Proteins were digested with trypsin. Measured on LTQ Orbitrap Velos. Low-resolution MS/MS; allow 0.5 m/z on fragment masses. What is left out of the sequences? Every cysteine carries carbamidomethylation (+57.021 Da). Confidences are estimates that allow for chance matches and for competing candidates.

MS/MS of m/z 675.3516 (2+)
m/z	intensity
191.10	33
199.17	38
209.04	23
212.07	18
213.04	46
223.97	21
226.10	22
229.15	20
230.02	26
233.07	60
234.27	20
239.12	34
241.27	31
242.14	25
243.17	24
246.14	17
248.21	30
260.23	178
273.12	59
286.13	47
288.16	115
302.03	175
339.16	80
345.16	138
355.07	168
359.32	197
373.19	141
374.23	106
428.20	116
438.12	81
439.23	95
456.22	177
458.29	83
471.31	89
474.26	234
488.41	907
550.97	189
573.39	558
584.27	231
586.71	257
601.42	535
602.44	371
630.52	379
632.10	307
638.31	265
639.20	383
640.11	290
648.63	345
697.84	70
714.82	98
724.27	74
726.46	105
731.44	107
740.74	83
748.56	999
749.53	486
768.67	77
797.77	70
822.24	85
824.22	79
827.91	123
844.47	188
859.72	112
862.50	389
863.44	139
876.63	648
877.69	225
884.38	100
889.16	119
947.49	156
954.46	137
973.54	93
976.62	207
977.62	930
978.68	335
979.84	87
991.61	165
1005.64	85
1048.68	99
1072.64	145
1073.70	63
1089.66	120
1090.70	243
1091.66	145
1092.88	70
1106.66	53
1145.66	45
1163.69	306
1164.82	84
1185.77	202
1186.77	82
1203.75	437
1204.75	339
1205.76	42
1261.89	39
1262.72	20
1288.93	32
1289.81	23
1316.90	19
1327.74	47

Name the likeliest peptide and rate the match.
ADDATQFLEVIK
Confidence: 0.99
Alternatives: none close

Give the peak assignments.
| m/z | ion |
|---|---|
| 260.23 | y2 |
| 345.16 | a4 |
| 359.32 | y3 |
| 373.19 | b4 |
| 456.22 | b5-18 |
| 474.26 | b5 |
| 488.41 | y4 |
| 584.27 | b6-18 |
| 601.42 | y5 |
| 731.44 | b7-18 |
| 748.56 | y6 |
| 749.53 | y6 13C |
| 844.47 | b8-18 |
| 862.50 | b8 |
| 863.44 | b8 13C |
| 876.63 | y7 |
| 877.69 | y7 13C |
| 973.54 | b9-18 |
| 977.62 | y8 |
| 978.68 | y8 13C |
| 991.61 | b9 |
| 1048.68 | y9 |
| 1072.64 | b10-18 |
| 1090.70 | b10 |
| 1091.66 | b10 13C |
| 1145.66 | y10-18 |
| 1163.69 | y10 |
| 1164.82 | y10 13C |
| 1185.77 | b11-18 |
| 1186.77 | b11-18 13C |
| 1203.75 | b11 |
| 1204.75 | b11 13C |

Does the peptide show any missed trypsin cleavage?
No site was missed.

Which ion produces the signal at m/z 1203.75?
m/z 1203.75 is labelled b11, which refers to the first 11 residues (ADDATQFLEVI), charge 1+.